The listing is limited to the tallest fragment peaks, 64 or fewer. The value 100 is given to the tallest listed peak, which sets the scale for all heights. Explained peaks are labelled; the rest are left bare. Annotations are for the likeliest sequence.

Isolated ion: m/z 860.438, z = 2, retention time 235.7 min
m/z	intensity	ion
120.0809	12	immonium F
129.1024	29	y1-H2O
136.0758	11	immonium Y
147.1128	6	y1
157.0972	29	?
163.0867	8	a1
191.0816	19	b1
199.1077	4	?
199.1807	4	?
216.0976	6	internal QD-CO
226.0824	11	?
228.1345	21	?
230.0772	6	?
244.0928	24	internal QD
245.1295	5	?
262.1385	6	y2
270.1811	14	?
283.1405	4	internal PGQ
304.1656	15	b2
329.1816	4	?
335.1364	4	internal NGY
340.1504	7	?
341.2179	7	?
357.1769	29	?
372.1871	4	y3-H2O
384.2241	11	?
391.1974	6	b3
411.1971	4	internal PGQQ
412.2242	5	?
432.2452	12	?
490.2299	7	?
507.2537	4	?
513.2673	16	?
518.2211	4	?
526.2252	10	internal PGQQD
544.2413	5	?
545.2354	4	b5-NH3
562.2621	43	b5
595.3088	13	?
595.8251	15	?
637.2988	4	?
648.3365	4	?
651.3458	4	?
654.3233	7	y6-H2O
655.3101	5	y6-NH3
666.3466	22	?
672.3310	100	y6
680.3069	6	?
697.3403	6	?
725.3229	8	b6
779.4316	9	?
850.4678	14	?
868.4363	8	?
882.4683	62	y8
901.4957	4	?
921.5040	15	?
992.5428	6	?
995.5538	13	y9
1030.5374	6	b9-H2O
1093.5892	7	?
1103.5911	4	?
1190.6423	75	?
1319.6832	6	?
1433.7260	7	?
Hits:
#1 [Carbamyl]-FLSNGYIPIPGQQDK - secure
Modifications: carbamylation on the N-terminus; Theoretical neutral mass: 1718.8628 Da; Intensity explained: 49%; Backbone bonds with an ion: 9 of 14; Neutral mass: 1718.861 Da

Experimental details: The sample analysed here came from Homo sapiens. The sample: material: cell line; strain: KURAMOCHI. Proteins were digested with trypsin. The peptide ions were fragmented by HCD.